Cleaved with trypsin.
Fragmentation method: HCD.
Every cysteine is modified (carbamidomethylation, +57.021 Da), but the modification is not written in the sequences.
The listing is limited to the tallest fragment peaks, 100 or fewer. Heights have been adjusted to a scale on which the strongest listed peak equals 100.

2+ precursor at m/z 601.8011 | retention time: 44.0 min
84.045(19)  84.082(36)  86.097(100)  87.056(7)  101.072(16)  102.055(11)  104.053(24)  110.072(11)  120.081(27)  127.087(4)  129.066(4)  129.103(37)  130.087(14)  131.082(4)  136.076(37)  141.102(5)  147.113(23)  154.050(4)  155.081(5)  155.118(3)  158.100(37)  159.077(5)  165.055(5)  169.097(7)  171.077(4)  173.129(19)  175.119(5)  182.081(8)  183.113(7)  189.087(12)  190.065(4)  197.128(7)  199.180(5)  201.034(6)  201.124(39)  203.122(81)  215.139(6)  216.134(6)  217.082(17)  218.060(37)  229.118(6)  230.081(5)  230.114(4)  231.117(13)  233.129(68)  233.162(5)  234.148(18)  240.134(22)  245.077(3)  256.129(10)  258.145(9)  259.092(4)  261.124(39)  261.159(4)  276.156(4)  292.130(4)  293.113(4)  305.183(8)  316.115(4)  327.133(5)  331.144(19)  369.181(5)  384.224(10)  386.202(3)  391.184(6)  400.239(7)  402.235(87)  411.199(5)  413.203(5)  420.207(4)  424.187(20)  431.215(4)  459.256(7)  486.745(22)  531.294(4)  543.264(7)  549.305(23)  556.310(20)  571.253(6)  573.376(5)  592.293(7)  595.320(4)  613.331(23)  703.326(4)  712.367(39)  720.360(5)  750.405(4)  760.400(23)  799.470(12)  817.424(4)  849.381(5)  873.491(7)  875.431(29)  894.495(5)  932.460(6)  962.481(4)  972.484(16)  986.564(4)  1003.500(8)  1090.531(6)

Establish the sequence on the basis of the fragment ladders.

A neutral mass of 1201.588 Da follows from the precursor at m/z 601.8011 with charge 2+.

y ions read from the C-terminal end; the starting point is water plus a proton (19.018):
y1 147.113: +128.095 = K
y2 234.148: +87.035 = S
y3 305.183: +71.035 = A
y4 402.235: +97.052 = P
y5 549.305: +147.070 = F
y6 712.367: +163.062 = Y
y7 875.431: +163.064 = Y
y8 972.484: +97.053 = P
Subtract the last y ion from the whole peptide (MH+): 230.11 = perhaps M + V (order unknown)

From these steps alone: <gap 230.11>PYYFPASK.

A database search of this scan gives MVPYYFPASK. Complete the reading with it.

MV weighs 230.109, for the gap of 230.11.
The peptide's calculated mass is 1201.584 Da.

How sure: confident
Fragment assignments: 147.113 is y1, 234.148 is y2, 305.183 is y3, 402.235 is y4, 549.305 is y5, 712.367 is y6, 875.431 is y7, 972.484 is y8, 486.745 is y8 2+, 231.117 is b2, 129.103 is y1-H2O, 130.087 is y1-NH3, 216.134 is y2-H2O, 384.224 is y4-H2O, 531.294 is y5-H2O, 203.122 is a2, 256.129 is PAS internal, 424.187 is PYY internal, 571.253 is PYYF internal, 84.082 is imm(K-NH3), 104.053 is imm(M), 120.081 is imm(F), 136.076 is imm(Y)